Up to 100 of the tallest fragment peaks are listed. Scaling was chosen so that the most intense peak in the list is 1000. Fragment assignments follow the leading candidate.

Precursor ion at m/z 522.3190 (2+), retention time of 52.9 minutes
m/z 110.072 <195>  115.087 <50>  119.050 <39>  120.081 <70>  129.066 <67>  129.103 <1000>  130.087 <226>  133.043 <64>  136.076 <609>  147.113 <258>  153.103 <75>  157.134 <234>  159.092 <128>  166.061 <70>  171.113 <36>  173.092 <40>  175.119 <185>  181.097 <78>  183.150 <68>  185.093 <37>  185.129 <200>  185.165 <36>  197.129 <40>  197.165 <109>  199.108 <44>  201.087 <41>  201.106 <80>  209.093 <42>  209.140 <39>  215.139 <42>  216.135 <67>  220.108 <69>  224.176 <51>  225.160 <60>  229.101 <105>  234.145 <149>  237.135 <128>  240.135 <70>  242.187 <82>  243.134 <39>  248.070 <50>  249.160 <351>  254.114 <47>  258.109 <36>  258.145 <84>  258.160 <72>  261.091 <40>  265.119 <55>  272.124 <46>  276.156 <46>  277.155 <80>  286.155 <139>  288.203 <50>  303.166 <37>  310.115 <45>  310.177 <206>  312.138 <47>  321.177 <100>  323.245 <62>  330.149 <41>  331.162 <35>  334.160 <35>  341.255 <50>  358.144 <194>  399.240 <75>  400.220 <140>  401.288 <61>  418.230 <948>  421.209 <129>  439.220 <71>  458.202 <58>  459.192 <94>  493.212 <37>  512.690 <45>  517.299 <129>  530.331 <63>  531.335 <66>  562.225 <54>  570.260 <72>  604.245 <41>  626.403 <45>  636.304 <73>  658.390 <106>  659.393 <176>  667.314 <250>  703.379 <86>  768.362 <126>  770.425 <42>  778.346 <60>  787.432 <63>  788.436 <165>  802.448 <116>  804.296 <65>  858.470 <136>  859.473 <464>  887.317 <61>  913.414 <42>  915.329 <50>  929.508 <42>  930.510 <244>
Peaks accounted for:
y1-H2O	129.10
y1-NH3	130.09
y1	147.11
imm W	159.09
y4-NH3++	201.11
y2-H2O	216.14
b2-H2O	224.18
b2-NH3	225.16
y2	234.15
b2	242.19
int(PSS-H2O)	254.11
int(PSS)	272.12
y3-H2O	303.17
y3	321.18
b3-H2O	323.25
b3	341.26
int(LVW)	399.24
y4-H2O	400.22
y4	418.23
y5	517.30
b5	626.40
y6	703.38
y7	802.45
Likeliest peptide: KLVWVPSSK (confidence 99%)
Formula: C50H82N12O12 | Theoretical neutral mass: 1042.6175 Da | Backbone bonds with an ion: 7 of 8 | From protein: Myosin-9 (Myh9, Q8VDD5) | Residues: 30-38 | Measured neutral mass: 1042.623 Da | Residues whose order the peaks leave open: K1-L2
Apparently also in the isolation window: LAAEQELIR (2+), giving y1 175.12, b2 185.13, y2 288.20, y3 401.29, y4 530.33, y5 658.39, y6 787.43, y7 858.47, y8 929.51

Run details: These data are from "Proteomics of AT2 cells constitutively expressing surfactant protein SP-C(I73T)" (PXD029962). Sample organism: Mus musculus. Sample conditions: strain: C57BL/6J; material: isolated lung alveolar type 2 cells; genotype: Sftpc I73T knock-in with Emc3 deletion in AT2 cells (I73T/CreERT;Emc3 flox/flox). Digestion enzyme: trypsin. Run on Q Exactive HF, fragmented with HCD.